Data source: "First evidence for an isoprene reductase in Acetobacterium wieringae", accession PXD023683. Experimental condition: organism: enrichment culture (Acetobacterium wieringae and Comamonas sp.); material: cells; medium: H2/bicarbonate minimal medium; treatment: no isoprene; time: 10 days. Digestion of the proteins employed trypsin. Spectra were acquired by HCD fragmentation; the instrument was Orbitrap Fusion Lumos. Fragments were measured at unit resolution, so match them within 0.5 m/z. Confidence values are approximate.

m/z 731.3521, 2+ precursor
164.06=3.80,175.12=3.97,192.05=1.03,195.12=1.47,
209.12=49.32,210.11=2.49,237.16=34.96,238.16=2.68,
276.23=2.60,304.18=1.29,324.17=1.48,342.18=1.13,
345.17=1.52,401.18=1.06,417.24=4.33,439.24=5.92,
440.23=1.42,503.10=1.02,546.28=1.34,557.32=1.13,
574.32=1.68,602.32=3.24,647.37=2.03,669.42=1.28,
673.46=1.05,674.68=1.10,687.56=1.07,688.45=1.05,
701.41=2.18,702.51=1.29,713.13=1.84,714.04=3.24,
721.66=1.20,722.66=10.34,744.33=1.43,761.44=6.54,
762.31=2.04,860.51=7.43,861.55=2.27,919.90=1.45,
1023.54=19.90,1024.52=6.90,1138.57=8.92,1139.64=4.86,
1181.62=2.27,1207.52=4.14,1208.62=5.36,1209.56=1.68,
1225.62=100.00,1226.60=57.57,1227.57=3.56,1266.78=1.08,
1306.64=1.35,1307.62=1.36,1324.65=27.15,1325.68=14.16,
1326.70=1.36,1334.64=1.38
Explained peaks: 175.12 y1, 209.12 a2, 237.16 b2, 304.18 y2, 417.24 y3, 439.24 b4, 440.23 b4 M+1, 546.28 y4, 602.32 b5, 647.37 y5, 701.41 b6, 702.51 b6 M+1, 722.66 prec-H2O 2+, 761.44 y6, 762.31 y6 M+1, 860.51 y7, 861.55 y7 M+1, 1023.54 y8, 1024.52 y8 M+1, 1138.57 y9, 1139.64 y9 M+1, 1207.52 y10-H2O, 1208.62 y10-NH3, 1209.56 y10-NH3 M+1, 1225.62 y10, 1226.60 y10 M+1, 1324.65 y11, 1325.68 y11 M+1
Ranking:
* HVSDYVNTELER	secure
Modified residues: none
Precursor mass error: +0.1 ppm
Bond coverage: 11 of 11
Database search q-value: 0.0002
Order taken from the database: none